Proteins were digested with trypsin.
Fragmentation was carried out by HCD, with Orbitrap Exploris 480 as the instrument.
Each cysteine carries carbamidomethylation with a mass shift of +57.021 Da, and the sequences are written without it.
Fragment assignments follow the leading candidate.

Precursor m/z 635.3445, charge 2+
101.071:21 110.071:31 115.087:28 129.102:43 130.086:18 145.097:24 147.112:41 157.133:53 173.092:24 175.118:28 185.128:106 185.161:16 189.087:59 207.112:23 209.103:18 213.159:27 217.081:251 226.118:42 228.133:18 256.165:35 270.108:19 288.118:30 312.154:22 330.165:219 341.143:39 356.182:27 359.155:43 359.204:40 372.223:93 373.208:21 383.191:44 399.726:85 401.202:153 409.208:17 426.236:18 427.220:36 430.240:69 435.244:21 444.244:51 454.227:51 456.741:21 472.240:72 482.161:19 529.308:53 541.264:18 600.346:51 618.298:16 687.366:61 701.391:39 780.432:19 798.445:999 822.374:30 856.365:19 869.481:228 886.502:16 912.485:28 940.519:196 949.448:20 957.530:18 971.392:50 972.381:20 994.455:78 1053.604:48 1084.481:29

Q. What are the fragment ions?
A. 175.118 y1 +R, 359.204 y3 +PS, 430.240 y4 +A, 529.308 y5 +V, 600.346 y6 +A, 701.391 y7 +T, 798.445 y8 +P, 399.726 y8(2+), 869.481 y9 +A, 435.244 y9(2+), 940.519 y10 +A, 1053.604 y11 +L, 217.081 b2 +SE, 330.165 b3 +L, 401.202 b4 +A, 472.240 b5 +A, 780.432 y8-H2O, 426.236 y9-H2O(2+), 312.154 b3-H2O, 383.191 b4-H2O, 454.227 b5-H2O, 189.087 a2, 373.208 a4, 444.244 a5, 145.097 internal-TA-CO, 157.133 internal-LA-CO, 173.092 internal-TA, 185.128 internal-LA, 256.165 internal-LAA

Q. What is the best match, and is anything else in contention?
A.
* SELAAPTAVAPSR	99%

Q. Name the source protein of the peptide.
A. Peptidase (RL2052, Q1MHL9, Rhizobium johnstonii), residues 130 to 142 (not unique: other genes encoding it, 3).

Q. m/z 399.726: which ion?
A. Peak at m/z 399.726, assigned y8(2+): the last 8 residues (PTAVAPSR), charge 2+.